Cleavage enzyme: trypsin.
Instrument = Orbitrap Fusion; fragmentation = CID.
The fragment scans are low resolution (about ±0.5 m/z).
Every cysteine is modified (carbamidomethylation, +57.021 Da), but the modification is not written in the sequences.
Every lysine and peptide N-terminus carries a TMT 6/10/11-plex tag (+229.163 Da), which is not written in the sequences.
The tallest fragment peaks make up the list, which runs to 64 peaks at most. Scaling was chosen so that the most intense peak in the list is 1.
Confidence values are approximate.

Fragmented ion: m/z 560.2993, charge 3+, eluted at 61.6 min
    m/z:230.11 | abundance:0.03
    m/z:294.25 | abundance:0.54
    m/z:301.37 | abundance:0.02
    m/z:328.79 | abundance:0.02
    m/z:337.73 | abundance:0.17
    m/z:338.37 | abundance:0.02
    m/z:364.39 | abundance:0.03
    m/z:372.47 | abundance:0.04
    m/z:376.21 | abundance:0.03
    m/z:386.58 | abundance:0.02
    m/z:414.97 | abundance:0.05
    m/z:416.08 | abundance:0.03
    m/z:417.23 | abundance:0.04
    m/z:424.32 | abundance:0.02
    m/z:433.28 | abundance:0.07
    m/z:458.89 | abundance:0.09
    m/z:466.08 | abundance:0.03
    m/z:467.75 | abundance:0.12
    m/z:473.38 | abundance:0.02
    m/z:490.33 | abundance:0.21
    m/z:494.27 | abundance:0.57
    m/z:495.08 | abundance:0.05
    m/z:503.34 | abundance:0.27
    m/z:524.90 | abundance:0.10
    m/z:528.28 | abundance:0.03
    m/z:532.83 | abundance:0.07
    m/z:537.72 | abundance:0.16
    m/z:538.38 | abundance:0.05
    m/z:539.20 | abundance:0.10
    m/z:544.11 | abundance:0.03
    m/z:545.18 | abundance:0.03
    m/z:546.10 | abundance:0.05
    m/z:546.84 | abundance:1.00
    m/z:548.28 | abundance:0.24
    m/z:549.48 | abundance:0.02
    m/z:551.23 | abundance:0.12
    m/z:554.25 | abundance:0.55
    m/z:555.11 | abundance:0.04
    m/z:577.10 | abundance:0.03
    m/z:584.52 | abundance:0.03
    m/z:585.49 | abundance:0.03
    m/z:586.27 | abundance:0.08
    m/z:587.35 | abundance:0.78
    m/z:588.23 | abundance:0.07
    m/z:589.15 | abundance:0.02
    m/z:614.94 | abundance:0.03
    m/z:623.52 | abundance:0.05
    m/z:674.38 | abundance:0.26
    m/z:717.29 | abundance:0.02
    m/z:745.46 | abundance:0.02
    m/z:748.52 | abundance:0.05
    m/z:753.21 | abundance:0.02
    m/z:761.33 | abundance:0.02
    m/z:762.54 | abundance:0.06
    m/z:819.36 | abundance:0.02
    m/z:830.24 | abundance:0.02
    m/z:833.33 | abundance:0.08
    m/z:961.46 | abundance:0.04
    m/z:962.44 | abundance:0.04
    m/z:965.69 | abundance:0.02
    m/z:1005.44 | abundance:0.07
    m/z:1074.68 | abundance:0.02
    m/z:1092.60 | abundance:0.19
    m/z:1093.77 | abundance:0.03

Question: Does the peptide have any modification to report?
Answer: No modifications to list.

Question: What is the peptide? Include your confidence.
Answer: ADCSVATASPGGK (high, 99%)

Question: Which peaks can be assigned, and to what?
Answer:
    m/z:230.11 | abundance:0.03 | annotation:?
    m/z:294.25 | abundance:0.54 | annotation:y4^2
    m/z:301.37 | abundance:0.02 | annotation:?
    m/z:328.79 | abundance:0.02 | annotation:?
    m/z:337.73 | abundance:0.17 | annotation:y5^2
    m/z:338.37 | abundance:0.02 | annotation:?
    m/z:364.39 | abundance:0.03 | annotation:?
    m/z:372.47 | abundance:0.04 | annotation:?
    m/z:376.21 | abundance:0.03 | annotation:y1
    m/z:386.58 | abundance:0.02 | annotation:?
    m/z:414.97 | abundance:0.05 | annotation:?
    m/z:416.08 | abundance:0.03 | annotation:?
    m/z:417.23 | abundance:0.04 | annotation:b6^2
    m/z:424.32 | abundance:0.02 | annotation:?
    m/z:433.28 | abundance:0.07 | annotation:y2
    m/z:458.89 | abundance:0.09 | annotation:b7-H2O^2
    m/z:466.08 | abundance:0.03 | annotation:?
    m/z:467.75 | abundance:0.12 | annotation:b7^2
    m/z:473.38 | abundance:0.02 | annotation:?
    m/z:490.33 | abundance:0.21 | annotation:y3
    m/z:494.27 | abundance:0.57 | annotation:b8-H2O^2
    m/z:495.08 | abundance:0.05 | annotation:?
    m/z:503.34 | abundance:0.27 | annotation:b8^2
    m/z:524.90 | abundance:0.10 | annotation:?
    m/z:528.28 | abundance:0.03 | annotation:?
    m/z:532.83 | abundance:0.07 | annotation:?
    m/z:537.72 | abundance:0.16 | annotation:b9-H2O^2
    m/z:538.38 | abundance:0.05 | annotation:?
    m/z:539.20 | abundance:0.10 | annotation:?
    m/z:544.11 | abundance:0.03 | annotation:?
    m/z:545.18 | abundance:0.03 | annotation:?
    m/z:546.10 | abundance:0.05 | annotation:?
    m/z:546.84 | abundance:1.00 | annotation:b9^2
    m/z:548.28 | abundance:0.24 | annotation:a3
    m/z:549.48 | abundance:0.02 | annotation:?
    m/z:551.23 | abundance:0.12 | annotation:?
    m/z:554.25 | abundance:0.55 | annotation:precursor-H2O^3
    m/z:555.11 | abundance:0.04 | annotation:?
    m/z:577.10 | abundance:0.03 | annotation:?
    m/z:584.52 | abundance:0.03 | annotation:?
    m/z:585.49 | abundance:0.03 | annotation:?
    m/z:586.27 | abundance:0.08 | annotation:b10-H2O^2
    m/z:587.35 | abundance:0.78 | annotation:y4
    m/z:588.23 | abundance:0.07 | annotation:y4+i
    m/z:589.15 | abundance:0.02 | annotation:?
    m/z:614.94 | abundance:0.03 | annotation:?
    m/z:623.52 | abundance:0.05 | annotation:?
    m/z:674.38 | abundance:0.26 | annotation:y5
    m/z:717.29 | abundance:0.02 | annotation:?
    m/z:745.46 | abundance:0.02 | annotation:y6
    m/z:748.52 | abundance:0.05 | annotation:?
    m/z:753.21 | abundance:0.02 | annotation:?
    m/z:761.33 | abundance:0.02 | annotation:?
    m/z:762.54 | abundance:0.06 | annotation:?
    m/z:819.36 | abundance:0.02 | annotation:?
    m/z:830.24 | abundance:0.02 | annotation:?
    m/z:833.33 | abundance:0.08 | annotation:b6
    m/z:961.46 | abundance:0.04 | annotation:?
    m/z:962.44 | abundance:0.04 | annotation:?
    m/z:965.69 | abundance:0.02 | annotation:?
    m/z:1005.44 | abundance:0.07 | annotation:b8
    m/z:1074.68 | abundance:0.02 | annotation:?
    m/z:1092.60 | abundance:0.19 | annotation:b9
    m/z:1093.77 | abundance:0.03 | annotation:b9+i

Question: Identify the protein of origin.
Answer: Uncharacterized protein (PAPYR_9879, A0ABQ8UB17), residues 311 to 323.